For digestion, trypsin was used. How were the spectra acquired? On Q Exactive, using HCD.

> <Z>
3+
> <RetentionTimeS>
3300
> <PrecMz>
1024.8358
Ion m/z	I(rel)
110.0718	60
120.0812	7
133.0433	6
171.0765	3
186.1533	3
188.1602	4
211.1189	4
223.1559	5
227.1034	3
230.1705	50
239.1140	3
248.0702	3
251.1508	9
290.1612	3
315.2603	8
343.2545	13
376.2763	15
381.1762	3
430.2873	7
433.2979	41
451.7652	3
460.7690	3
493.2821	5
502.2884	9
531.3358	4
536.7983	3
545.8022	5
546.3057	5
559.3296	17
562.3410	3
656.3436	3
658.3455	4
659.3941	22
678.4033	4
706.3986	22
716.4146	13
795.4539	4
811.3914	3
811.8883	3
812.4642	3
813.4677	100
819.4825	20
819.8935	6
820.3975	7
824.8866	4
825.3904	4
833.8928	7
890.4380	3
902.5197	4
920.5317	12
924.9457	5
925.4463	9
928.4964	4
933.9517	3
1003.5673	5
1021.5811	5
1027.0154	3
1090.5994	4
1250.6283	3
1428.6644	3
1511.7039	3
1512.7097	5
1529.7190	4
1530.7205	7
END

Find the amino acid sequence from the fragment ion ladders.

The precursor ion (m/z 1024.8358, charge 3+) has a neutral mass of 3071.486 Da.

y series, C-terminal residue first, counted from water plus a proton (19.018):
y1 376.2763: +357.2585 = K(+229.16)
y2 433.2979: +57.0216 = G
y3 562.3410: +129.0431 = E
y4 659.3941: +97.0531 = P
y5 716.4146: +57.0205 = G
y6 813.4677: +97.0531 = P
y7 928.4964: +115.0287 = D
Delta (MH+ - last y): 2144.00 = a gap of unknown composition

b series, N-terminal residue first, counted from a proton (1.007):
b1 343.2545: +342.2472 = L/I with the terminal +229.16
b2 430.2873: +87.0328 = S
b3 559.3296: +129.0423 = E
b4 706.3986: +147.0690 = F
b5 819.4825: +113.0839 = L/I
b6 920.5317: +101.0492 = T
b7 1021.5811: +101.0494 = T
b 1428.6644: +407.0833 = a gap of unknown composition
b 1529.7190: +101.0546 = T

The complement of y 928.4964 lies 615.28 from b 1529.7190: a gap of unknown composition

These steps get as far as (+229.16)-LSEFLTT<407.0833>T<615.28>DPGPEGK(+229.16), leaving the gaps open. L is written for L/I.

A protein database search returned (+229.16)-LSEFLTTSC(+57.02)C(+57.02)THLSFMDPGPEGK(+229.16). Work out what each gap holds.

407.0833: SC(+57.02)C(+57.02), 407.093 by calculation
615.28: HLSFM, 615.284 by calculation
Calculated mass 3071.481 Da; observed 3071.486 Da.

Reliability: 99%
Peaks accounted for: y6 = 813.4677 | Imm-H = 110.0718 | intact tag = 230.1705 | y2 = 433.2979 | y4 = 659.3941 | b4 = 706.3986 | b5 = 819.4825 | b3 = 559.3296 | y1 = 376.2763 | y5 = 716.4146 | b1 = 343.2545 | b6 = 920.5317 | b14-H2O^2+ 13C = 925.4463 | internal-HL = 251.1508 | a1 = 315.2603 | b2 = 430.2873 | b11 13C = 1530.7205 | b12^2+ = 833.8928 | Imm-F = 120.0812 | Imm-C(cam) = 133.0433 | b7 = 1021.5811 | b14-H2O^2+ = 924.9457 | b7-H2O = 1003.5673 | internal-HL-CO = 223.1559 | b11-H2O 13C = 1512.7097 | y6-H2O = 795.4539 | a3 = 531.3358 | internal-TH-CO = 211.1189 | b12-H2O^2+ 13C = 825.3904 | b6-H2O = 902.5197 | b8-H2O = 1090.5994 | y7 = 928.4964 | b11 = 1529.7190 | a4 = 678.4033 | b12-H2O^2+ = 824.8866 | internal-PE = 227.1034 | b13^2+ = 890.4380 | b14^2+ = 933.9517 | internal-SC(+57.02) = 248.0702 | internal-TH = 239.1140 | b11-H2O = 1511.7039 | y3 = 562.3410 | b9-H2O = 1250.6283 | b10 = 1428.6644 | internal-PGPE = 381.1762